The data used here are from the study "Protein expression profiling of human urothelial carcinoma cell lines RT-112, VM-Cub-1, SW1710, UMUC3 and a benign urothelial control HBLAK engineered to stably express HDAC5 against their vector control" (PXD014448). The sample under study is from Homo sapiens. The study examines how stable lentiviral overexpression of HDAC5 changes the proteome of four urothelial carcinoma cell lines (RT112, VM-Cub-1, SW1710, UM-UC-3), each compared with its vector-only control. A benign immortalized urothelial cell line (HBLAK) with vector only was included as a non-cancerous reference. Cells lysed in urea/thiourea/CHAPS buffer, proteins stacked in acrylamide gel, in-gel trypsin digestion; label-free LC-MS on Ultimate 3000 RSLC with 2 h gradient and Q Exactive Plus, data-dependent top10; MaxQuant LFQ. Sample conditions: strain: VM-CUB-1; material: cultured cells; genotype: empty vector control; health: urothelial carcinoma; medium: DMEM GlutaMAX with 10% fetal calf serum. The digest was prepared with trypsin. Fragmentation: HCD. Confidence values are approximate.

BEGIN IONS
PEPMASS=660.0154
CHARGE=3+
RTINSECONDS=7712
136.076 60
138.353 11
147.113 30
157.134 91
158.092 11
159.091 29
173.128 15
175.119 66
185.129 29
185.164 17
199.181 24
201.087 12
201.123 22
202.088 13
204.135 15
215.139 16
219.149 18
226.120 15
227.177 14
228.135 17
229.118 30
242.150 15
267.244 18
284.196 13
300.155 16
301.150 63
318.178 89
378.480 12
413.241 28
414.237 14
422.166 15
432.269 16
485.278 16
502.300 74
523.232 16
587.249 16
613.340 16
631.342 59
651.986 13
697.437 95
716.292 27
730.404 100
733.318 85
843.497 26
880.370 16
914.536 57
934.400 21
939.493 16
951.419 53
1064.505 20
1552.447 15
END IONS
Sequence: [Carbamidomethyl]-GPGTSFEFALAIVEALNGK
Reliability: toss-up
Precursor neutral mass: 1977.024 Da
Matched peaks:
147.113: y1
157.134: internal AL-CO
185.129: internal AL
201.087: internal EA
201.123: internal VE-CO
204.135: y2
228.135: internal LN
229.118: internal VE
284.196: internal AIV
300.155: internal VEA
301.150: y3-NH3
318.178: y3
413.241: y8-H2O++
414.237: y4-NH3
485.278: y5-NH3
502.300: y5
613.340: y6-H2O
631.342: y6
730.404: y7
733.318: b7
843.497: y8
914.536: y9
951.419: b9
1064.505: b10